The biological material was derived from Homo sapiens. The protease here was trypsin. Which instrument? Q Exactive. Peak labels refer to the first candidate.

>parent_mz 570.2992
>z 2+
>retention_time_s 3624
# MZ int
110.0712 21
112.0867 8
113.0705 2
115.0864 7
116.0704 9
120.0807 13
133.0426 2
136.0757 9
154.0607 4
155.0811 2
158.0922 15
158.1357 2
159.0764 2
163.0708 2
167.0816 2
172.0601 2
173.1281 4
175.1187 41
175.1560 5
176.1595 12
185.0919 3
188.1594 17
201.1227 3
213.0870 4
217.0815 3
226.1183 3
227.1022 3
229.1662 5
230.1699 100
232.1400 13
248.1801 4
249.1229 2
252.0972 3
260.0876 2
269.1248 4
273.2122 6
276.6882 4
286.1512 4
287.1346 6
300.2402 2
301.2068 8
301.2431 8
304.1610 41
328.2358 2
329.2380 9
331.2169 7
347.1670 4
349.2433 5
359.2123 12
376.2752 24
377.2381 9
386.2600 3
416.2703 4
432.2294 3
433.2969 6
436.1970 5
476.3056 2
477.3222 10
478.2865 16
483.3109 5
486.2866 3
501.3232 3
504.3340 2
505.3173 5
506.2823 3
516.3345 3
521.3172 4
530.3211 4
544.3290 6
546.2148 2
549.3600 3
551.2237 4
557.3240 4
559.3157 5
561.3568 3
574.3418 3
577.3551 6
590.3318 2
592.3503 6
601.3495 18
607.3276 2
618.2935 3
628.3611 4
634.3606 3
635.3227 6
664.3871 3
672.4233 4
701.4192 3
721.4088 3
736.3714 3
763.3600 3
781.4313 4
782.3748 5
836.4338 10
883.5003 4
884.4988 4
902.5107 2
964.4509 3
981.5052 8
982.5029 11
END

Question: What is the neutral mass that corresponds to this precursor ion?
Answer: The value is 1138.584 Da, the product of (m/z − 1.00728) and 2.

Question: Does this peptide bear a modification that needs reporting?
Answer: Yep: a TMT 6/10/11-plex tag on the N-terminus.

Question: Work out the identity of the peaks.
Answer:
175.1187 → y1
304.1610 → y2
763.3600 → y7
377.2381 → b1
478.2865 → b2
577.3551 → b3
664.3871 → b4
721.4088 → b5
836.4338 → b6
158.0922 → y1-NH3
286.1512 → y2-H2O
287.1346 → y2-NH3
546.2148 → y5-NH3
349.2433 → a1
549.3600 → a3
260.0876 → internal-SGD
112.0867 → immonium R-NH3
120.0807 → immonium F
230.1699 → intact tag

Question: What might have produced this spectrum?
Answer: {"(+229.16)-FTVSGDER": "99%"}